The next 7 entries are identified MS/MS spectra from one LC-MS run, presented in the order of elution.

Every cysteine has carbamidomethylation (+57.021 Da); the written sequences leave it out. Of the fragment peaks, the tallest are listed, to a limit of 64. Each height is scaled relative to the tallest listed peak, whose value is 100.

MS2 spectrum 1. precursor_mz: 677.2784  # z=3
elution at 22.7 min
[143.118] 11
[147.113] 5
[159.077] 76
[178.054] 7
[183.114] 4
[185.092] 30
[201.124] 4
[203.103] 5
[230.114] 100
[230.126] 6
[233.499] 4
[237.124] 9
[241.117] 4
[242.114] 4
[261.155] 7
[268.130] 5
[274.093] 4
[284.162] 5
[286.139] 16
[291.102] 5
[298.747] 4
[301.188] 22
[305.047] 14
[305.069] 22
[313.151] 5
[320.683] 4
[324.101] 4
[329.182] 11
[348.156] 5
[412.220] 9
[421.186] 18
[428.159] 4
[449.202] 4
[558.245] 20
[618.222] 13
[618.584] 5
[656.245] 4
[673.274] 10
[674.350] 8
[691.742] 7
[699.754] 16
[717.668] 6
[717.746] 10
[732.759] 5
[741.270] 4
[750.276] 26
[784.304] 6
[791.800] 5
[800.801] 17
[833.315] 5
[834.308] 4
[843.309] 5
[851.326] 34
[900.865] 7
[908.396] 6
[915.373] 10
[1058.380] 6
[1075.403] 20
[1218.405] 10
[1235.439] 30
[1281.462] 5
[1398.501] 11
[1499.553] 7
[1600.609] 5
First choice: TGAVTTTYCCNQDHCNK (0.99)
Calculated mass: 2028.8088 Da
Bonds covered: 14 of 16
Identified fragments:
[143.118] 11 none
[147.113] 5 y1
[159.077] 76 b2
[178.054] 7 none
[183.114] 4 internal-VT-H2O
[185.092] 30 internal-TT-H2O
[201.124] 4 internal-VT
[203.103] 5 internal-TT
[230.114] 100 b3
[230.126] 6 none
[233.499] 4 none
[237.124] 9 none
[241.117] 4 none
[242.114] 4 none
[261.155] 7 y2
[268.130] 5 none
[274.093] 4 none
[284.162] 5 none
[286.139] 16 none
[291.102] 5 none
[298.747] 4 none
[301.188] 22 a4
[305.047] 14 none
[305.069] 22 none
[313.151] 5 none
[320.683] 4 none
[324.101] 4 internal-YC
[329.182] 11 b4
[348.156] 5 none
[412.220] 9 b5-H2O
[421.186] 18 y3
[428.159] 4 none
[449.202] 4 none
[558.245] 20 y4
[618.222] 13 y9++
[618.584] 5 none
[656.245] 4 y5-NH3
[673.274] 10 y5
[674.350] 8 none
[691.742] 7 none
[699.754] 16 y10++
[717.668] 6 none
[717.746] 10 none
[732.759] 5 none
[741.270] 4 y11-H2O++
[750.276] 26 y11++
[784.304] 6 y6-NH3
[791.800] 5 y12-H2O++
[800.801] 17 y12++
[833.315] 5 none
[834.308] 4 none
[843.309] 5 none
[851.326] 34 y13++
[900.865] 7 y14++
[908.396] 6 none
[915.373] 10 y7
[1058.380] 6 y8-NH3
[1075.403] 20 y8
[1218.405] 10 y9-NH3
[1235.439] 30 y9
[1281.462] 5 none
[1398.501] 11 y10
[1499.553] 7 y11
[1600.609] 5 y12

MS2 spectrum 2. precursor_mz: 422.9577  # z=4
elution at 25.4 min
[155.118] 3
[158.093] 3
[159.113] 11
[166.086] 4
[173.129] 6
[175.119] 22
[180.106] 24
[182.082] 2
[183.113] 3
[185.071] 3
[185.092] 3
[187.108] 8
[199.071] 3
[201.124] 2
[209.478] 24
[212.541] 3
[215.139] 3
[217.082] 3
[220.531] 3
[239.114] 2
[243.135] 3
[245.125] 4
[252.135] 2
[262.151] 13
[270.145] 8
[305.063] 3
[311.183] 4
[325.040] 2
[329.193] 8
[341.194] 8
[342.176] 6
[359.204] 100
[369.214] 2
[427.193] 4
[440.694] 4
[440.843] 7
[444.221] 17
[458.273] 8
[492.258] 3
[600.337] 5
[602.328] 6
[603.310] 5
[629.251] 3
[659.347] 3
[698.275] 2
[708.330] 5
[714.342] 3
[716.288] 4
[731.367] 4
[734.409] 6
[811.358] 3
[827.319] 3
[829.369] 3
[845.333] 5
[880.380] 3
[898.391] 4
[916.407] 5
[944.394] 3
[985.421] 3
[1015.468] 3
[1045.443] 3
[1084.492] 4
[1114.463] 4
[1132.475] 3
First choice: VSTVTTHSSDSEVPSR (0.90)
Calculated mass: 1687.8013 Da
Bonds covered: 6 of 15
Identified fragments:
[155.118] 3 none
[158.093] 3 y1-NH3
[159.113] 11 a2
[166.086] 4 none
[173.129] 6 internal-TV-CO
[175.119] 22 y1
[180.106] 24 y3++
[182.082] 2 none
[183.113] 3 internal-TV-H2O
[185.071] 3 none
[185.092] 3 internal-PS
[187.108] 8 b2
[199.071] 3 internal-SE-H2O
[201.124] 2 internal-TV
[209.478] 24 none
[212.541] 3 none
[215.139] 3 none
[217.082] 3 internal-SE
[220.531] 3 none
[239.114] 2 internal-TH
[243.135] 3 none
[245.125] 4 y2-NH3
[252.135] 2 none
[262.151] 13 y2
[270.145] 8 b3-H2O
[305.063] 3 none
[311.183] 4 none
[325.040] 2 none
[329.193] 8 none
[341.194] 8 y3-H2O
[342.176] 6 y3-NH3
[359.204] 100 y3
[369.214] 2 b4-H2O
[427.193] 4 internal-TTHS
[440.694] 4 none
[440.843] 7 none
[444.221] 17 none
[458.273] 8 y4
[492.258] 3 none
[600.337] 5 none
[602.328] 6 none
[603.310] 5 none
[629.251] 3 none
[659.347] 3 none
[698.275] 2 none
[708.330] 5 none
[714.342] 3 b14++
[716.288] 4 none
[731.367] 4 none
[734.409] 6 none
[811.358] 3 none
[827.319] 3 none
[829.369] 3 none
[845.333] 5 none
[880.380] 3 none
[898.391] 4 none
[916.407] 5 none
[944.394] 3 none
[985.421] 3 none
[1015.468] 3 b10
[1045.443] 3 none
[1084.492] 4 b11-H2O
[1114.463] 4 none
[1132.475] 3 none

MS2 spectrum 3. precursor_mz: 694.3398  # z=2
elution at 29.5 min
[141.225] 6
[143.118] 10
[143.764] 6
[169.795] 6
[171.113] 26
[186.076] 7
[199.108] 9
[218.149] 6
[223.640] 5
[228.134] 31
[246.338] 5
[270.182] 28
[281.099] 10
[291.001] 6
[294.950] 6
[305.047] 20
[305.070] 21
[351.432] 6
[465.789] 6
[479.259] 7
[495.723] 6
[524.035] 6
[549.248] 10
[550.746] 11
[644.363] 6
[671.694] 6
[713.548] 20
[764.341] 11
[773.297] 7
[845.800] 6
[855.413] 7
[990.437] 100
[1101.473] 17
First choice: GLVQPESQSEDAK (0.99)
Calculated mass: 1386.6627 Da
Bonds covered: 6 of 12
Identified fragments:
[141.225] 6 none
[143.118] 10 a2
[143.764] 6 none
[169.795] 6 none
[171.113] 26 b2
[186.076] 7 none
[199.108] 9 none
[218.149] 6 y2
[223.640] 5 none
[228.134] 31 internal-VQ
[246.338] 5 none
[270.182] 28 b3
[281.099] 10 none
[291.001] 6 none
[294.950] 6 none
[305.047] 20 none
[305.070] 21 none
[351.432] 6 none
[465.789] 6 none
[479.259] 7 none
[495.723] 6 y9++
[524.035] 6 none
[549.248] 10 y5
[550.746] 11 y10-H2O++
[644.363] 6 none
[671.694] 6 none
[713.548] 20 none
[764.341] 11 y7
[773.297] 7 none
[845.800] 6 none
[855.413] 7 none
[990.437] 100 y9
[1101.473] 17 y10-NH3

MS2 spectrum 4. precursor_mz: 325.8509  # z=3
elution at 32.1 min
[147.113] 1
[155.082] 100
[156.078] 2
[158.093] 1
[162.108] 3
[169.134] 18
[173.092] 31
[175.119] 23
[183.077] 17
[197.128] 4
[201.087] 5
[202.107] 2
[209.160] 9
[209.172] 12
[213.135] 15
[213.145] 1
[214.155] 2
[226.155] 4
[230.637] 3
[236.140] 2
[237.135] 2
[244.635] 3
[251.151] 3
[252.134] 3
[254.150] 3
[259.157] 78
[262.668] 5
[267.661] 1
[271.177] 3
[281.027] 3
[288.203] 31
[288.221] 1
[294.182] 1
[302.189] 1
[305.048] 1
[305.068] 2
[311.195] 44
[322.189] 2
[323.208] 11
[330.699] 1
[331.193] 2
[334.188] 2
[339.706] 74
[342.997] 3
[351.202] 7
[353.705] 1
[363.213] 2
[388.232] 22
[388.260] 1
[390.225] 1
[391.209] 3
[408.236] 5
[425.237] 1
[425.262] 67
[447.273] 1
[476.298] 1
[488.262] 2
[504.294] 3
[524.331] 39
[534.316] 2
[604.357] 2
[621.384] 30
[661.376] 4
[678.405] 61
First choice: EAPGPVHLR (0.99)
Calculated mass: 974.5298 Da
Bonds covered: 7 of 8
Identified fragments:
[147.113] 1 none
[155.082] 100 internal-PG
[156.078] 2 none
[158.093] 1 y1-NH3
[162.108] 3 none
[169.134] 18 internal-PV-CO
[173.092] 31 a2
[175.119] 23 y1
[183.077] 17 b2-H2O
[197.128] 4 internal-PV
[201.087] 5 b2
[202.107] 2 none
[209.160] 9 none
[209.172] 12 none
[213.135] 15 y3++
[213.145] 1 none
[214.155] 2 none
[226.155] 4 none
[230.637] 3 none
[236.140] 2 none
[237.135] 2 internal-VH
[244.635] 3 none
[251.151] 3 internal-HL
[252.134] 3 internal-PGP
[254.150] 3 internal-GPV
[259.157] 78 y7+++
[262.668] 5 y4++
[267.661] 1 none
[271.177] 3 y2-NH3
[281.027] 3 none
[288.203] 31 y2
[288.221] 1 none
[294.182] 1 none
[302.189] 1 none
[305.048] 1 none
[305.068] 2 none
[311.195] 44 y5++
[322.189] 2 none
[323.208] 11 none
[330.699] 1 none
[331.193] 2 y6-NH3++
[334.188] 2 internal-PVH
[339.706] 74 y6++
[342.997] 3 none
[351.202] 7 internal-PGPV
[353.705] 1 none
[363.213] 2 none
[388.232] 22 y7++
[388.260] 1 none
[390.225] 1 none
[391.209] 3 internal-GPVH
[408.236] 5 y3-NH3
[425.237] 1 none
[425.262] 67 y3
[447.273] 1 internal-PVHL
[476.298] 1 none
[488.262] 2 internal-PGPVH
[504.294] 3 none
[524.331] 39 y4
[534.316] 2 none
[604.357] 2 y5-NH3
[621.384] 30 y5
[661.376] 4 y6-NH3
[678.405] 61 y6

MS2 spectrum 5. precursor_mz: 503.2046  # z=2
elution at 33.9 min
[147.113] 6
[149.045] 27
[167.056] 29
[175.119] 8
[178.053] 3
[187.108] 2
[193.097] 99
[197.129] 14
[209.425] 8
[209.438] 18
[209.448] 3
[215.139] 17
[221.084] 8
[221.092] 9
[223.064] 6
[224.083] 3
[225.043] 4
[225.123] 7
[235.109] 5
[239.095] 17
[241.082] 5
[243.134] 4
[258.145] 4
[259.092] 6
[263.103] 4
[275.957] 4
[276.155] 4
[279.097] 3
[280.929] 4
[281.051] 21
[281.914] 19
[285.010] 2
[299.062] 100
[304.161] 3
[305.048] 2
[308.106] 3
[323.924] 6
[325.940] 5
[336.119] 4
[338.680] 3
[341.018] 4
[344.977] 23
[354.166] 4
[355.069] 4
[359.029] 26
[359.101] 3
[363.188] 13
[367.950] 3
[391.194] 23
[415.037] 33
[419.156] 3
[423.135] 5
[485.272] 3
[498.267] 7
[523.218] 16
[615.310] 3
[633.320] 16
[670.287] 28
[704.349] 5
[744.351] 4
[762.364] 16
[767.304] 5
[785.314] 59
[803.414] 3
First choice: GYDFCSEK (0.99)
Calculated mass: 1004.3909 Da
Bonds covered: 6 of 7
Identified fragments:
[147.113] 6 y1
[149.045] 27 none
[167.056] 29 none
[175.119] 8 none
[178.053] 3 none
[187.108] 2 none
[193.097] 99 a2
[197.129] 14 none
[209.425] 8 none
[209.438] 18 none
[209.448] 3 none
[215.139] 17 none
[221.084] 8 none
[221.092] 9 b2
[223.064] 6 none
[224.083] 3 none
[225.043] 4 none
[225.123] 7 none
[235.109] 5 none
[239.095] 17 none
[241.082] 5 none
[243.134] 4 none
[258.145] 4 y2-H2O
[259.092] 6 none
[263.103] 4 none
[275.957] 4 none
[276.155] 4 y2
[279.097] 3 none
[280.929] 4 none
[281.051] 21 none
[281.914] 19 none
[285.010] 2 none
[299.062] 100 none
[304.161] 3 none
[305.048] 2 none
[308.106] 3 none
[323.924] 6 none
[325.940] 5 none
[336.119] 4 b3
[338.680] 3 none
[341.018] 4 none
[344.977] 23 none
[354.166] 4 none
[355.069] 4 none
[359.029] 26 none
[359.101] 3 none
[363.188] 13 y3
[367.950] 3 none
[391.194] 23 none
[415.037] 33 none
[419.156] 3 none
[423.135] 5 internal-DFC
[485.272] 3 none
[498.267] 7 none
[523.218] 16 y4
[615.310] 3 none
[633.320] 16 none
[670.287] 28 y5
[704.349] 5 none
[744.351] 4 none
[762.364] 16 none
[767.304] 5 y6-H2O
[785.314] 59 y6
[803.414] 3 none

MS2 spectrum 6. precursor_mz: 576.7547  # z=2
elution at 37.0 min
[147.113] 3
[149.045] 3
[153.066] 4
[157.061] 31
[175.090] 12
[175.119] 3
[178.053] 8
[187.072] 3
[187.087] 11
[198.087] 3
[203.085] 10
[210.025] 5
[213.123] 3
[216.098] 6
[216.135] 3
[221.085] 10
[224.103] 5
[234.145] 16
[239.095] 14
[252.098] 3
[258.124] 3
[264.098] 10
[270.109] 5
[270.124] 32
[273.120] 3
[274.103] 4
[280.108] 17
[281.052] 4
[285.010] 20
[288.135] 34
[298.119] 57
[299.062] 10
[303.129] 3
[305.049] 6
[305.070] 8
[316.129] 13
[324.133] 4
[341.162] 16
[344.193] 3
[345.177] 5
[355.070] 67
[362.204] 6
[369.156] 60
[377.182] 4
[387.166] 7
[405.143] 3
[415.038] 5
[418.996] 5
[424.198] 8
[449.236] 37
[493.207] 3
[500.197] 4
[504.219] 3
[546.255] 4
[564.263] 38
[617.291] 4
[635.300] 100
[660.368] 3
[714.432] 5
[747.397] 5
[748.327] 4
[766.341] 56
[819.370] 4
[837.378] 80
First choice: EWAMADSQSK (0.99)
Calculated mass: 1151.4917 Da
Bonds covered: 8 of 9
Identified fragments:
[147.113] 3 y1
[149.045] 3 none
[153.066] 4 none
[157.061] 31 none
[175.090] 12 internal-AM-CO
[175.119] 3 none
[178.053] 8 none
[187.072] 3 internal-AD
[187.087] 11 none
[198.087] 3 internal-SQ-H2O
[203.085] 10 internal-AM
[210.025] 5 none
[213.123] 3 none
[216.098] 6 internal-SQ
[216.135] 3 y2-H2O
[221.085] 10 none
[224.103] 5 none
[234.145] 16 y2
[239.095] 14 none
[252.098] 3 none
[258.124] 3 internal-WA
[264.098] 10 none
[270.109] 5 none
[270.124] 32 none
[273.120] 3 none
[274.103] 4 internal-ADS
[280.108] 17 none
[281.052] 4 none
[285.010] 20 none
[288.135] 34 a2
[298.119] 57 b2-H2O
[299.062] 10 none
[303.129] 3 internal-SQS
[305.049] 6 none
[305.070] 8 none
[316.129] 13 b2
[324.133] 4 none
[341.162] 16 none
[344.193] 3 y3-H2O
[345.177] 5 y3-NH3
[355.070] 67 none
[362.204] 6 y3
[369.156] 60 b3-H2O
[377.182] 4 none
[387.166] 7 b3
[405.143] 3 internal-MADS
[415.038] 5 none
[418.996] 5 none
[424.198] 8 none
[449.236] 37 y4
[493.207] 3 none
[500.197] 4 b4-H2O
[504.219] 3 none
[546.255] 4 y5-H2O
[564.263] 38 y5
[617.291] 4 y6-H2O
[635.300] 100 y6
[660.368] 3 none
[714.432] 5 none
[747.397] 5 none
[748.327] 4 y7-H2O
[766.341] 56 y7
[819.370] 4 y8-H2O
[837.378] 80 y8

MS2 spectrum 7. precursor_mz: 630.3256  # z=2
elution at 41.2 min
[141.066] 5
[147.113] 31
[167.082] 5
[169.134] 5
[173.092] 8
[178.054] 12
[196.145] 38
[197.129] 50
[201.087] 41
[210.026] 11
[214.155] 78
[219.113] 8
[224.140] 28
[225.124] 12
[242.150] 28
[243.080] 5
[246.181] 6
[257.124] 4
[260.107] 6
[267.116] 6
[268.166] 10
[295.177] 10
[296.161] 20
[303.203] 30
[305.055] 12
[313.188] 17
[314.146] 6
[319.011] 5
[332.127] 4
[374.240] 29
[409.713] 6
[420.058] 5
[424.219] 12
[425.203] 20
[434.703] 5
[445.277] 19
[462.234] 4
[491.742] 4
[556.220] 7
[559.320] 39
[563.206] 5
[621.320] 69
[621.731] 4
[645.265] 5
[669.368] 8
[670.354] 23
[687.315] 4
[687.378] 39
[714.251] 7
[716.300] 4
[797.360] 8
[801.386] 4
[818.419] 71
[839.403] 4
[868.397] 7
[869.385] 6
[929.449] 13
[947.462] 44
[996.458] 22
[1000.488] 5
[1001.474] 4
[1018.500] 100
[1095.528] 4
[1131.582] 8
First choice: QLAEMQNAAGVK (0.99)
Calculated mass: 1258.6340 Da
Bonds covered: 11 of 11
Identified fragments:
[141.066] 5 none
[147.113] 31 y1
[167.082] 5 none
[169.134] 5 none
[173.092] 8 internal-AE-CO
[178.054] 12 none
[196.145] 38 none
[197.129] 50 none
[201.087] 41 internal-AE
[210.026] 11 none
[214.155] 78 a2
[219.113] 8 none
[224.140] 28 b2-H2O
[225.124] 12 b2-NH3
[242.150] 28 b2
[243.080] 5 none
[246.181] 6 y2
[257.124] 4 internal-NAA
[260.107] 6 internal-MQ
[267.116] 6 none
[268.166] 10 none
[295.177] 10 b3-H2O
[296.161] 20 b3-NH3
[303.203] 30 y3
[305.055] 12 none
[313.188] 17 b3
[314.146] 6 internal-QNA
[319.011] 5 none
[332.127] 4 internal-AEM
[374.240] 29 y4
[409.713] 6 y8++
[420.058] 5 none
[424.219] 12 b4-H2O
[425.203] 20 b4-NH3
[434.703] 5 none
[445.277] 19 y5
[462.234] 4 none
[491.742] 4 none
[556.220] 7 none
[559.320] 39 y6
[563.206] 5 none
[621.320] 69 precursor-H2O++
[621.731] 4 none
[645.265] 5 none
[669.368] 8 none
[670.354] 23 y7-NH3
[687.315] 4 none
[687.378] 39 y7
[714.251] 7 none
[716.300] 4 none
[797.360] 8 b7-H2O
[801.386] 4 y8-NH3
[818.419] 71 y8
[839.403] 4 none
[868.397] 7 b8-H2O
[869.385] 6 b8-NH3
[929.449] 13 y9-H2O
[947.462] 44 y9
[996.458] 22 b10-H2O
[1000.488] 5 y10-H2O
[1001.474] 4 y10-NH3
[1018.500] 100 y10
[1095.528] 4 b11-H2O
[1131.582] 8 y11

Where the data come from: Taxonomy: Mus musculus. 5 µL CSF digested with LysC/trypsin in ammonium bicarbonate with deoxycholate, reduced and alkylated, STAGE-tip C18 desalting; EASY-nLC 1000, 120 min gradient, Q Exactive HF, DDA and DIA; label-free quantification. Protease for the digest: trypsin. Mass spectrometer: Q Exactive HF. Fragmentation method: HCD.